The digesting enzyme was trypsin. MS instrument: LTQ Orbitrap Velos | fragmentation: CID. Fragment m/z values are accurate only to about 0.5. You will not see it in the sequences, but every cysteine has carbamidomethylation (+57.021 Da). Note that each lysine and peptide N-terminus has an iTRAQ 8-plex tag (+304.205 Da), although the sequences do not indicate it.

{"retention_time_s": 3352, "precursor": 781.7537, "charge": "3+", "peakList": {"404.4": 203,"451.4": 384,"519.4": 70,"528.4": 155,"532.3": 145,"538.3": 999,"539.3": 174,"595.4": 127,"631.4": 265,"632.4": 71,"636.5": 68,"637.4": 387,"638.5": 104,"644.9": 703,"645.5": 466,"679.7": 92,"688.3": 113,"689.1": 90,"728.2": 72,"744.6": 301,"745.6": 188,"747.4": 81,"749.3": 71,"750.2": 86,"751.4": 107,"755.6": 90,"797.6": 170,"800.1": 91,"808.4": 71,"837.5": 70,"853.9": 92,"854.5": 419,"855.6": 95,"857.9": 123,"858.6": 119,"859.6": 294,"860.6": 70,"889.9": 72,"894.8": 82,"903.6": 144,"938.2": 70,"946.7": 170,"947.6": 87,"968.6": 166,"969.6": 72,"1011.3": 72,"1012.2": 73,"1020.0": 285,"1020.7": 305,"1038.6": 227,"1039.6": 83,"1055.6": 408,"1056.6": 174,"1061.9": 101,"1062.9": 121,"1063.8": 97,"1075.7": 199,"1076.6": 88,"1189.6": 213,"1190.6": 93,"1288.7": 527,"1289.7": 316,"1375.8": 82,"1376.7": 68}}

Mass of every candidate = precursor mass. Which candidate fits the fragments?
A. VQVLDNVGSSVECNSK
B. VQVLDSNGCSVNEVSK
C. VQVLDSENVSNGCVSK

VQVLDSENVSNGCVSK, labeled C. b and y ion matches: 9 for A, 10 for B and 19 for C.

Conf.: 99%
Annotation: 451.4: y1, 538.3: y2, 637.4: y3, 797.6: y4, 854.5: y5, 968.6: y6, 1055.6: y7, 528.4: y7^2, 404.4: b1, 532.3: b2, 631.4: b3, 744.6: b4, 859.6: b5, 946.7: b6, 1075.7: b7, 1189.6: b8, 595.4: b8^2, 1288.7: b9, 644.9: b9^2, 1375.8: b10, 688.3: b10^2, 853.9: b13^2, 903.6: b14^2, 837.5: y5-NH3, 1038.6: y7-NH3, 679.7: b10-H2O^2, 894.8: b14-H2O^2, 938.2: b15-H2O^2, 539.3: y2 isotope, 632.4: b3 isotope, 638.5: y3 isotope, 855.6: y5 isotope, 860.6: b5 isotope, 947.6: b6 isotope, 969.6: y6 isotope, 1039.6: y7-NH3 isotope, 1056.6: y7 isotope, 1076.6: b7 isotope, 1190.6: b8 isotope, 1289.7: b9 isotope, 1376.7: b10 isotope